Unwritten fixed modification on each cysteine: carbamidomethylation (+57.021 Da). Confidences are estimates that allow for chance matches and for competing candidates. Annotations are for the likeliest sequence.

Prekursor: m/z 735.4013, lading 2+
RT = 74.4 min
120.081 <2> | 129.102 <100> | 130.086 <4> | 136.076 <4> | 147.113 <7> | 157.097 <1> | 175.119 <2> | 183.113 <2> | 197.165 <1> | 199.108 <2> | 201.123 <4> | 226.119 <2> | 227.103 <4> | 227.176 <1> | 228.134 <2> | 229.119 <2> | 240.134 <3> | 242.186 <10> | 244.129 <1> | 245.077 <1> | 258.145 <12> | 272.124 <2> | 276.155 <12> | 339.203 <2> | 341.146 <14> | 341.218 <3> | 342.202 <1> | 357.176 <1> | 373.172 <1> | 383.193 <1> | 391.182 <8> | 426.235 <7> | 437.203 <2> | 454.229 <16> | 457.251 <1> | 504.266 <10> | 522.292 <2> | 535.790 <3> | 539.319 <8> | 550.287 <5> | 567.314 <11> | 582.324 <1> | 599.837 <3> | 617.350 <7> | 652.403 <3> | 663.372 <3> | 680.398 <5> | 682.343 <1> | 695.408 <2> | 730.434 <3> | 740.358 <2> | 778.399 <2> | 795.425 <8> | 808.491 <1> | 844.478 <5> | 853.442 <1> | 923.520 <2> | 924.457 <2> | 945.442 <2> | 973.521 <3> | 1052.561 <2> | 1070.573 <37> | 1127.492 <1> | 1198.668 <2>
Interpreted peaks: 129.102 = y1-H2O, 130.086 = y1-NH3, 147.113 = y1, 244.129 = a2, 258.145 = y2-H2O, 272.124 = b2, 276.155 = y2, 341.146 = internal PEN, 341.218 = internal NLL, 342.202 = internal LLD, 357.176 = internal ENL, 373.172 = y3-H2O, 383.193 = b3-NH3, 391.182 = y3, 454.229 = internal PENL, 504.266 = y4, 535.790 = y9++, 567.314 = internal PENLL, 599.837 = y10++, 617.350 = y5, 680.398 = internal PENLLL, 730.434 = y6, 740.358 = b6, 844.478 = y7, 853.442 = b7, 973.521 = y8, 1052.561 = y9-H2O, 1070.573 = y9, 1198.668 = y10
Assignment: [Carbamyl]-DLKPENLLLDEK
Estimated confidence: 99%
Theoretical neutral mass: 1468.7773 Da | Precursor error: +7.3 ppm | Share of listed intensity explained: 74% | Observed mass: 1468.788 Da

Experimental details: Taxonomy: Homo sapiens. Experimental condition: clinical group: histologically normal; time: fetal; material: brain; extract: basic reversed-phase peptide fractionation; method: basic reversed-phase fractionation, LTQ Orbitrap Elite; fraction: 13. Proteins were digested with trypsin. Precursors were fragmented using HCD.